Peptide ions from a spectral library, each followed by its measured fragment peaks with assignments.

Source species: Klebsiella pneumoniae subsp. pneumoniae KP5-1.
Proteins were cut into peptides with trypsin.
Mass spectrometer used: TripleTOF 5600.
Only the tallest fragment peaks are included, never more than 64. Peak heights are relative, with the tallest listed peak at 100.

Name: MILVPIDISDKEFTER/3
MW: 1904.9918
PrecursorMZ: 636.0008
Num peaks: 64
172.109 6
177.113 3
199.107 3
217.134 27 a2
239.148 3
245.131 23 b2
261.159 4
283.172 5
326.191 5
358.213 17 b3
411.259 4
445.220 4
457.286 6 b4
459.253 11
481.274 2
552.281 5 y4
558.323 24
580.302 5
583.342 3
615.344 45
624.334 3
651.329 3
681.319 3 y5
716.360 3 y12-H2O 2+
728.427 25
736.382 3
752.385 6
770.383 5
809.421 6 y6
822.459 3 y14-H2O 2+
832.413 2
834.389 4
875.491 21
881.468 2
887.983 4 y15 2+
888.489 5 y15 2+ isotope
899.414 3
899.467 6
917.476 20
924.432 5 y7
936.530 3
988.572 2
993.540 1
997.498 2
1011.456 14 y8
1027.483 2
1030.547 21
1030.556 13
1060.598 1
1073.606 1
1094.663 1
1124.552 4 y9
1160.641 2
1177.609 8
1177.626 11
1239.583 7 y10
1239.591 4
1290.593 5
1329.701 3
1449.708 100
1449.729 10 y12
1548.778 27 y13
1625.781 3
1661.858 81 y14
Confidence in the match: 0.99

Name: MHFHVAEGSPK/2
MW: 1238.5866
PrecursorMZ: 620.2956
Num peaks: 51
244.167 34 y2
262.121 24
269.110 56 b2
330.183 22
360.174 22
386.217 17
416.174 33 b3
475.234 35
515.717 18
517.034 25
553.233 22 b4
554.776 28 y10 2+
563.673 18
567.748 19
568.273 63
579.737 22
588.287 43 y6
592.873 17
611.291 50 precursor-H2O 2+
618.298 22
669.311 18
687.325 22
691.300 39
774.374 24
794.359 29
800.374 11
804.389 11
805.375 11
806.349 11
808.891 11
824.399 56 y8
836.409 11
849.439 11
873.416 13
891.406 22 b8-H2O
952.418 11
953.483 8 y9-H2O
960.428 11
971.485 100 y9
978.446 95 b9-H2O
996.423 29 b9
1094.468 33
1100.481 26
1108.526 11 y10
1115.493 32
1133.514 68
1167.769 24
1203.559 44
1209.585 24
1231.445 22
2184.228 17
Confidence in the match: 0.99

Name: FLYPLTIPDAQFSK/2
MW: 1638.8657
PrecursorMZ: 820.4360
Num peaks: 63
175.119 5
183.150 5 internal-PL-CO
201.132 5
211.145 5 internal-PL
229.100 5
233.169 24 a2
261.152 29 b2
287.132 5
300.156 5
312.191 13 internal-PLT
318.218 6
334.145 8
356.276 5
381.222 14 y3
396.173 5
407.260 13
424.223 14 b3
425.256 8
429.174 5
432.172 5
481.216 6
503.295 5
512.750 5
521.267 8 b4
608.835 34 y11 2+
634.330 9
687.314 8
690.353 26 y12 2+
713.353 9
718.349 9
735.384 14 b6
772.333 8
792.382 100 y7
795.376 12
802.063 9
809.398 8
822.281 8
830.458 13 b7-H2O
837.348 9
848.432 11
905.489 19 y8
936.430 14
963.432 8
974.487 5
1006.545 35 y9
1077.462 11
1117.579 9
1118.551 5
1119.577 35 y10
1155.451 9
1157.586 9
1186.657 5
1212.742 8
1216.637 94 y11
1224.642 5
1259.677 5 b11
1304.712 8
1306.581 5
1370.705 8
1379.718 17 y12
1538.592 12
1605.831 8
1621.816 15
Confidence in the match: 0.99

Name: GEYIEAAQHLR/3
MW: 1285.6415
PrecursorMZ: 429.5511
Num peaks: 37
173.121 4
175.113 3 y1
187.071 22 b2
201.117 3
249.161 16
277.157 8 y4 2+
350.136 10 b3
367.529 10 y9 3+
425.251 8 y3
432.252 6
487.306 3
535.286 4
541.781 3 y9-H2O 2+
553.319 7 y4
606.315 2 y10-H2O 2+
615.353 3
624.364 14 y5
632.371 22
647.365 3
670.411 2
673.367 2
677.258 3
695.385 30
695.398 7 y6
744.404 9
744.457 5
806.420 5
806.426 5 y7-H2O
824.433 29
824.441 15 y7
926.389 2
937.513 40 y8
1100.571 100 y9
1233.578 2
1268.586 13
1285.713 69
1655.579 5
Confidence in the match: 0.99

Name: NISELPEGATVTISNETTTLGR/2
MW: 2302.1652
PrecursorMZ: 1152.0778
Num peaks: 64
200.132 17 a2
228.131 28 b2
232.143 14 y2
243.127 17
327.188 14
330.170 24
331.172 35
332.166 20
345.223 14 y3
355.167 14
409.188 14
416.174 17
426.192 63 b4-H2O
433.238 17
438.198 14
444.205 55 b4
477.284 17
501.281 14
512.271 14
529.286 25 y5-H2O
532.307 14
533.294 14
539.271 14 b5-H2O
547.346 11
557.288 69 b5
593.302 17
704.357 24
817.439 32
849.362 17
873.940 76 y17 2+
874.455 22 y17 2+ isotope
876.445 14
891.453 31 y8
893.453 14 b9-H2O
911.412 14 b9
930.482 28 y18 2+
930.953 14
944.009 14
978.490 98 y9
1038.547 26 y20 2+
1045.568 42
1058.996 17
1083.532 17
1091.569 51 y10
1111.551 29 b11
1114.558 35
1134.627 56
1143.069 31 precursor-H2O 2+
1158.618 22
1192.611 100 y11
1212.599 17 b12
1287.663 12
1291.684 28 y12
1307.678 16 b13-H2O
1325.671 15 b13
1371.660 17
1392.717 76 y13
1414.691 21
1454.747 24
1463.781 14 y14
1485.613 15
1486.723 28
1661.785 17
2294.602 22
Confidence in the match: 0.99

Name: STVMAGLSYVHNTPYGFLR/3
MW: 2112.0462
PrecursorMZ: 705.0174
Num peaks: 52
203.099 11
231.102 25
270.145 33 b3-H2O
287.173 11
288.162 17 b3
314.156 12
409.180 9
413.255 11
446.231 9
453.207 14
472.226 15 b5-H2O
497.242 14
541.259 12
565.306 12
585.300 11
629.325 12
695.910 12
696.374 31
699.021 9 precursor-H2O 3+
699.339 11 precursor-NH3 3+
720.349 14
727.347 43 y12 2+
748.416 9
752.415 20 y6
833.404 27
853.481 23 y7
858.468 15
872.399 9
913.456 82 b17 2+
946.498 20
962.984 51 y17 2+
967.501 17 y8
979.491 9
997.528 17
1061.562 9
1078.510 9
1083.513 9
1089.498 9
1096.540 9
1104.546 52 y9
1171.607 17
1178.556 14
1178.595 26
1195.675 21
1203.608 39 y10
1205.579 9
1215.617 14
1259.670 11
1366.712 9 y11
1408.691 100
1623.834 92 y14
1694.826 99 y15
Confidence in the match: 0.99